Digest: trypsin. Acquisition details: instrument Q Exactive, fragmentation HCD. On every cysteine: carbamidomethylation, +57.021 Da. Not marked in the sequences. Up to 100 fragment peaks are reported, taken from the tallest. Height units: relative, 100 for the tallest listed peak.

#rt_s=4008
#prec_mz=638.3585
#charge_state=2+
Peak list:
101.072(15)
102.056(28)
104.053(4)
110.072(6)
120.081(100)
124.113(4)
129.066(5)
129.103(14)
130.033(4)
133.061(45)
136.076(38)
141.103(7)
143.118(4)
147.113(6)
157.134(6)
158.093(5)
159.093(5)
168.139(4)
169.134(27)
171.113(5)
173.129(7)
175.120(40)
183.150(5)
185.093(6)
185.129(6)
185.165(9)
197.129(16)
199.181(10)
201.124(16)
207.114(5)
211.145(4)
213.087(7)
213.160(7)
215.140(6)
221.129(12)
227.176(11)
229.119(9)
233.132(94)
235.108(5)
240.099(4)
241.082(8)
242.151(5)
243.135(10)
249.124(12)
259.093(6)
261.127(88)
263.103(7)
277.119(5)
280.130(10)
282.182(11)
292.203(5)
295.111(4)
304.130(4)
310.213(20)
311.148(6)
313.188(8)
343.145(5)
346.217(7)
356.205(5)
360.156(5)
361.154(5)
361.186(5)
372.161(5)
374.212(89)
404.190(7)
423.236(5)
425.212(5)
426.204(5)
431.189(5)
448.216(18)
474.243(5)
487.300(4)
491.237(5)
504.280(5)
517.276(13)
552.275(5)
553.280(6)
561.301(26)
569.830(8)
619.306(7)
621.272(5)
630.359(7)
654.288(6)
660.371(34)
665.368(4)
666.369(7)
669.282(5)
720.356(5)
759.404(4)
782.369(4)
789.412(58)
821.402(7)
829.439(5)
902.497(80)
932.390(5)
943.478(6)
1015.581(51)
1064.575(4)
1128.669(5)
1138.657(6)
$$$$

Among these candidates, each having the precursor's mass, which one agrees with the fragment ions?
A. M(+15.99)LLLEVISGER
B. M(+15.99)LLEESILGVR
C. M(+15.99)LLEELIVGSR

Pick A, M(+15.99)LLLEVISGER. Looking at matched b and y ions, we get 12 for A, 6 for B and 6 for C.

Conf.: almost certain, 99%
Peak assignments: 175.120 [y1 +R]; 361.186 [y3 +GE]; 448.216 [y4 +S]; 561.301 [y5 +I]; 660.371 [y6 +V]; 789.412 [y7 +E]; 902.497 [y8 +L]; 1015.581 [y9 +L]; 1128.669 [y10 +L]; 261.127 [b2 +M(+15.99)L]; 374.212 [b3 +L]; 487.300 [b4 +L]; 158.093 [y1-NH3]; 431.189 [y4-NH3]; 197.129 [b2-CH4SO]; 310.213 [b3-CH4SO]; 356.205 [b3-H2O]; 233.132 [a2]; 346.217 [a3]; 173.129 [IS-CO internal]; 185.165 [VI-CO internal]; 199.181 [LL-CO internal]; 201.124 [IS internal]; 213.160 [VI internal]; 215.140 [LE-CO internal]; 227.176 [LL internal]; 229.119 [EV internal]; 243.135 [LE internal]; 102.056 [imm. E]; 104.053 [imm. M]